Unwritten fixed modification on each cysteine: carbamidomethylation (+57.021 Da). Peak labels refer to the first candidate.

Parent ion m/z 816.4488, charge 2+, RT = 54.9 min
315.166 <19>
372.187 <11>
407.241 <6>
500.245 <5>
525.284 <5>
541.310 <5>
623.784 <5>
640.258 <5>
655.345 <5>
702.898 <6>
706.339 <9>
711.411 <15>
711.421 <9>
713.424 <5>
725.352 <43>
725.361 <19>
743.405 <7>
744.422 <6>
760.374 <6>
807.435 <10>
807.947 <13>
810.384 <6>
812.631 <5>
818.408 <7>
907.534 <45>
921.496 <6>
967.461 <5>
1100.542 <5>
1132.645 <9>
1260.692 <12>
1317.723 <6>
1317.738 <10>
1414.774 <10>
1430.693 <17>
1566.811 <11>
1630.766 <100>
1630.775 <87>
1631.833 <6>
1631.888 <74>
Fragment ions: {"315.166": "y3", "372.187": "y4", "500.245": "y5", "711.411": "b6", "725.361": "y8", "743.405": "b15 2+", "807.435": "precursor-H2O 2+", "907.534": "b8", "1132.645": "b11", "1260.692": "b12", "1317.723": "b13", "1414.774": "b14", "1631.888": "precursor"}
Sequence: VEVNLRPVPGAQGPAQ
Confidence: strong
Runners-up: -
PTMs: none
Formula: C71H118N22O22
Theoretical neutral mass: 1630.8791 Da
Share of listed intensity explained: 38%
Bonds covered: 7 of 15
Specificity: one end was not made by the enzyme
Order not shown by the fragments: V1-R6, P7-V8, P9-A11

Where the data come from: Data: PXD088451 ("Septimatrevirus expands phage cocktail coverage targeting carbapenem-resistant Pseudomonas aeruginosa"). The peptides come from proteins digested with trypsin. Spectra from timsTOF HT.